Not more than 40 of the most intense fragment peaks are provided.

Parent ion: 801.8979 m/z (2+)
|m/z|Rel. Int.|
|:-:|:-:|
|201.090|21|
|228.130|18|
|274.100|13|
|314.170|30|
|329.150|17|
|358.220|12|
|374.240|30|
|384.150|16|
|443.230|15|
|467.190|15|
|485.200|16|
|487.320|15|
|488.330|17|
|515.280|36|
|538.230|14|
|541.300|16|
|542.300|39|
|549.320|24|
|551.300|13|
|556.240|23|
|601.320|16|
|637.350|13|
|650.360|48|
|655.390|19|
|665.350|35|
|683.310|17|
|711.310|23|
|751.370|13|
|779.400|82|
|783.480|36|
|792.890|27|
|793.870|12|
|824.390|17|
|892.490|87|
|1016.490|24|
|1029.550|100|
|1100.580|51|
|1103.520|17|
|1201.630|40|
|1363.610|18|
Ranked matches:
1) TGDGATAHLETGGFIR [near certain]
Modified residues: none | Elemental formula: C68H107N21O24 | Theoretical neutral mass: 1601.7798 Da | Intensity explained: 63% | Cleavages seen: 9 of 15 | Cleavage: one end was not made by the enzyme
Fragment annotation: 549.320 (y5) | 650.360 (y6) | 779.400 (y7) | 892.490 (y8) | 1029.550 (y9) | 515.280 (y9++) | 1100.580 (y10) | 1201.630 (y11) | 601.320 (y11++) | 665.350 (y13++) | 751.370 (y15++) | 274.100 (b3) | 711.310 (b8) | 824.390 (b9) | 384.150 (b5-H2O) | 485.200 (b6-H2O) | 556.240 (b7-H2O) | 683.310 (a8) | 792.890 (parent-H2O++)

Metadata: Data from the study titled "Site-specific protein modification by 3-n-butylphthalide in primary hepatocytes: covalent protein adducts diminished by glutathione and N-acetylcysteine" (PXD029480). The sample is from Rattus norvegicus. The study compares the hepatotoxicity of 3-n-butylphthalide and its major metabolites in primary human and rat hepatocytes, and maps covalent protein adducts formed by the reactive metabolite 3-OH-NBP. It also tests whether glutathione or N-acetylcysteine reduces these adducts. The single deposited run appears to be a control sample from rat hepatocytes. For digestion, trypsin was used. MS used: Q Exactive HF-X.